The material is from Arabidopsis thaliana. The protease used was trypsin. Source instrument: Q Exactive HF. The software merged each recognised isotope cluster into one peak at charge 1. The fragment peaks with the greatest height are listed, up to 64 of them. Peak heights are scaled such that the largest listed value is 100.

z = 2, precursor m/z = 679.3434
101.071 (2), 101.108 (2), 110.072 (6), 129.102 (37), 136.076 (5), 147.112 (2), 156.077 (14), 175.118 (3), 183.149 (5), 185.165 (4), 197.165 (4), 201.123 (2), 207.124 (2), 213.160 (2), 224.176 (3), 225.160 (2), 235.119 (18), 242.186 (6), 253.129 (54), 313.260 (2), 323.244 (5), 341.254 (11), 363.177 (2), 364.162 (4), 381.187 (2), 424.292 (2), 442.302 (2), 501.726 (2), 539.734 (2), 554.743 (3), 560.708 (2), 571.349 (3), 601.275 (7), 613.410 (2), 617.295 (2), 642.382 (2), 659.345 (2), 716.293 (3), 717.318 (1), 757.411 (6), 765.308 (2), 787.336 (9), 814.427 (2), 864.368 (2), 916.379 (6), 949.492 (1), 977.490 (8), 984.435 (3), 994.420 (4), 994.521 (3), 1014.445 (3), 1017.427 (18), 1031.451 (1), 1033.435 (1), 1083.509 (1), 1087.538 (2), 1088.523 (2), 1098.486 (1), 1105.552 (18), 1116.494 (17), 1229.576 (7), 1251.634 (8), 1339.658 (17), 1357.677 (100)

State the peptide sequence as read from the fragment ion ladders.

The precursor's neutral mass is 1356.672 Da, given m/z 679.3434 and charge 2+.

y ions: C-terminus first, starting mass water plus a proton (19.018):
y1 156.077: +137.059 = H
y2 253.129: +97.052 = P
y3 381.187: +128.058 = Q
y5 601.275: +220.088 = possibly G + Y
y6 716.293: +115.018 = D
y7 787.336: +71.043 = A
y8 916.379: +129.043 = E
y9 1017.427: +101.048 = T
y10 1116.494: +99.067 = V
y11 1229.576: +113.082 = L/I
End of the y ladder to MH+: 128.10 = K

b series, read from the N-terminus, beginning at a proton (1.007):
b2 242.186: +241.179 = possibly K + L/I
b3 341.254: +99.068 = V
b4 442.302: +101.048 = T
b5 571.349: +129.047 = E
b6 642.382: +71.033 = A
b7 757.411: +115.029 = D
b8 814.427: +57.016 = G
b9 977.490: +163.063 = Y
b10 1105.552: +128.062 = Q
From the final b ion to the full peptide (MH+, water subtracted): 234.12 = possibly A + Y, or F + S, or H + P

The spectrum is assigned to KLVTEADGYQPH, calculated mass 1356.667 Da. Telling L from I takes more than these masses.

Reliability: high, 99%
Peak assignments: y1 +H 156.08 | y2 +P 253.13 | y3 +Q 381.19 | y5 +GY 601.28 | y6 +D 716.29 | y7 +A 787.34 | y8 +E 916.38 | y9 +T 1017.43 | y10 +V 1116.49 | y11 +L 1229.58 | b2 +KL 242.19 | b3 +V 341.25 | b4 +T 442.30 | b5 +E 571.35 | b6 +A 642.38 | b7 +D 757.41 | b8 +G 814.43 | b9 +Y 977.49 | b10 +Q 1105.55 | y2-H2O 235.12 | y3-H2O 363.18 | y3-NH3 364.16 | y10-H2O 1098.49 | b2-H2O 224.18 | b2-NH3 225.16 | b3-H2O 323.24 | b4-H2O 424.29 | b10-H2O 1087.54 | b10-NH3 1088.52 | a1 101.11 | a3 313.26 | a9 949.49 | p 1357.68 | LV-CO internal 185.17 | VT internal 201.12 | LV internal 213.16 | imm(Q) 101.07 | imm(H) 110.07 | imm(Y) 136.08